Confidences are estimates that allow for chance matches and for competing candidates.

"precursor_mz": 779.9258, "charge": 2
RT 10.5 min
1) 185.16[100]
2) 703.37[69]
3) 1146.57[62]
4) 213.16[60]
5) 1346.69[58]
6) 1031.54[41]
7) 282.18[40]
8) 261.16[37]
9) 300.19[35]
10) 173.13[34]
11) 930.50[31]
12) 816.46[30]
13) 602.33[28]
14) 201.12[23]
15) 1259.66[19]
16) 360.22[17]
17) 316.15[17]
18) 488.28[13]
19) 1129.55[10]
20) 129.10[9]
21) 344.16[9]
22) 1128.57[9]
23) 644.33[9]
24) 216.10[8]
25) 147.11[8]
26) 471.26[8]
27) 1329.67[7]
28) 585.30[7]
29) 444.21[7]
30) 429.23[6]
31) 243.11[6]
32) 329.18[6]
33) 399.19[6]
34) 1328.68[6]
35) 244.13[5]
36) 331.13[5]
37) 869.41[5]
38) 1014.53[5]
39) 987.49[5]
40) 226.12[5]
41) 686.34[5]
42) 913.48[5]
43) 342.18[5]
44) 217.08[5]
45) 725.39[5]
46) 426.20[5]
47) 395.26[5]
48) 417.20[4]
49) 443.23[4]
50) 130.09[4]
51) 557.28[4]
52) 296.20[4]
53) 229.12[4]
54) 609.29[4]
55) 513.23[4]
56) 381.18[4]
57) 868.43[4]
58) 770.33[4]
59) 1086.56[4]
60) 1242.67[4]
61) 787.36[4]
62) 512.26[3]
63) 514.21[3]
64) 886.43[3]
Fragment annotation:
129.10 y1-H2O
130.09 y1-NH3
147.11 y1
173.13 internal LS-CO
185.16 a2
201.12 internal LS
213.16 b2
216.10 internal TN
217.08 internal DT
229.12 internal LD
243.11 internal NQ
244.13 y2-NH3
261.16 y2
282.18 b3-H2O
300.19 b3
316.15 internal SLD
329.18 internal TNI
331.13 internal DTN
342.18 internal NQV
344.16 internal TNQ
360.22 y3
395.26 b4-H2O
429.23 internal LSLD
443.23 internal NITN
444.21 internal LDTN
471.26 y4-NH3
488.28 y4
585.30 y5-NH3
602.33 y5
686.34 y6-NH3
703.37 y6
816.46 y7
913.48 y8-NH3
930.50 y8
1014.53 y9-NH3
1031.54 y9
1128.57 y10-H2O
1129.55 y10-NH3
1146.57 y10
1259.66 y11
1328.68 y12-H2O
1329.67 y12-NH3
1346.69 y12
Leading candidate: VLSLDTNITNQVNK
Est. probability: 0.99
Chemical formula: C66H115N19O24 | Calculated monoisotopic mass: 1557.8362 Da | Precursor error: +0.5 ppm | Matched intensity: 91% | Order not shown by the fragments: V1-L2

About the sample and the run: Proteolytic enzyme: trypsin. Source instrument: Orbitrap Fusion Lumos.